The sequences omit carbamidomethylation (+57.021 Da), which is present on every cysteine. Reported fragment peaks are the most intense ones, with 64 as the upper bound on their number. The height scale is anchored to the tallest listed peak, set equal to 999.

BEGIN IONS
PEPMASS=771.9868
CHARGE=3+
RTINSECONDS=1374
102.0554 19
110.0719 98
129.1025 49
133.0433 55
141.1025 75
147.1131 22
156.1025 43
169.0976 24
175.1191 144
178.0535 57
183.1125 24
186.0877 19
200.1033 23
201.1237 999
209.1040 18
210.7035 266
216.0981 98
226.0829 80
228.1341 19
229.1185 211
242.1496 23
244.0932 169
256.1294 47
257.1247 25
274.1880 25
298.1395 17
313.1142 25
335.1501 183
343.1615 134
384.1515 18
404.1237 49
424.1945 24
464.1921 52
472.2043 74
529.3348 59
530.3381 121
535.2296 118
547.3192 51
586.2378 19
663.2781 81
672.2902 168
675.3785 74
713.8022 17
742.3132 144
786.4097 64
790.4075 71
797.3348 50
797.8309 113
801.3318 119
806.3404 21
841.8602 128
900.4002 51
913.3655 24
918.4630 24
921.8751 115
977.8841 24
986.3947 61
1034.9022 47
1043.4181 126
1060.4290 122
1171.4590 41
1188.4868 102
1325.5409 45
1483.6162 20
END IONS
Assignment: DINECAQGTHQCVEHAECR
Estimated probability: 99%
PTMs: only the fixed ones; Formula: C89H140N32O35S3; Error: +2.8 ppm; Bond coverage: 17 of 18; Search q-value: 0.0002; Order not shown by the fragments: D1-I2
Ions assigned: 102.0554 is imm. E, 110.0719 is imm. H, 133.0433 is imm. C(cam), 175.1191 is y1, 186.0877 is internal-QG, 200.1033 is internal-AQ, 201.1237 is a2, 209.1040 is internal-HA, 216.0981 is internal-NE-CO, 226.0829 is internal-NE-H2O, 228.1341 is internal-IN, 229.1185 is b2, 244.0932 is internal-NE, 257.1247 is internal-AQG, 335.1501 is y2, 343.1615 is b3, 404.1237 is internal-NEC, 424.1945 is internal-QGTH, 464.1921 is y3, 472.2043 is b4, 535.2296 is y4, 586.2378 is y9-NH3²⁺, 663.2781 is y10²⁺, 672.2902 is y5, 713.8022 is y11²⁺, 742.3132 is y12²⁺, 797.3348 is y13-H2O²⁺, 797.8309 is y13-NH3²⁺, 801.3318 is y6, 806.3404 is y13²⁺, 841.8602 is y14²⁺, 900.4002 is y7, 913.3655 is y15-NH3²⁺, 921.8751 is y15²⁺, 977.8841 is y16-NH3²⁺, 986.3947 is y16²⁺, 1034.9022 is y17-NH3²⁺, 1043.4181 is y17²⁺, 1060.4290 is y8, 1171.4590 is y9-NH3, 1188.4868 is y9, 1325.5409 is y10, 1483.6162 is y12

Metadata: The sample derives from Macrostomum lignano. The sample: strain: DV1; material: tail tissue; extract: deglycosylated. The peptides result from digestion with trypsin. Fragmentation by HCD; spectra measured on Q Exactive.